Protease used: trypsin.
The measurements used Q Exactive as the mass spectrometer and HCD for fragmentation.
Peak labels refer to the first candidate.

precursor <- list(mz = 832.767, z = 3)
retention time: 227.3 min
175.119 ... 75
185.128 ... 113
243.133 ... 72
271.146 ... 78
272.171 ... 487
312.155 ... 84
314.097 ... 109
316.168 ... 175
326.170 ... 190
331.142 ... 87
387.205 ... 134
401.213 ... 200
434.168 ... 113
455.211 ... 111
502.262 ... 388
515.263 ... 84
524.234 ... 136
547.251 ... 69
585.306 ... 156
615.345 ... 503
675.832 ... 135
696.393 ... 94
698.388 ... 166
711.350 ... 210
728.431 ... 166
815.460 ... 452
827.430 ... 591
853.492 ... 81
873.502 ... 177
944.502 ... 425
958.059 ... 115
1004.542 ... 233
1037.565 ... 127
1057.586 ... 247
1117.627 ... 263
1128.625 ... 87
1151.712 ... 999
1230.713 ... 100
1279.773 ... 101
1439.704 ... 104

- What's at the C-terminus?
  Arginine, i.e. R.

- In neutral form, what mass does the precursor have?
  2495.279 Da = 3 × (m/z − 1.00728).

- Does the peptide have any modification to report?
  None to report.

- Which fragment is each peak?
  b8 = 827.430; y5 = 615.345; y2 = 272.171; y7 = 815.460; y8 = 944.502; y4 = 502.262; y9 = 1057.586; y3 = 401.213; PLD internal = 326.170; y6 = 728.431; b7 = 698.388; b6 = 585.306; b10 = 1037.565; AL internal = 185.128; EPLD internal = 455.211; b14 = 1439.704; y10 = 1128.625; y1 = 175.119; LE internal = 243.133

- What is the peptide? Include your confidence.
  MPVSAVLEPLDESALESILTEPR
Confidence: very high

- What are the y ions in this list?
  y1, y2, y3, y4, y5, y6, y7, y8, y9 and y10.

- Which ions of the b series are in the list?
  b6, b7, b8, b10 and b14.

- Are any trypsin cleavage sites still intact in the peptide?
  No, none.

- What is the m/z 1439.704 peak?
  That's b14 at m/z 1439.704, in other words the first 14 residues (MPVSAVLEPLDESA), charge 1+.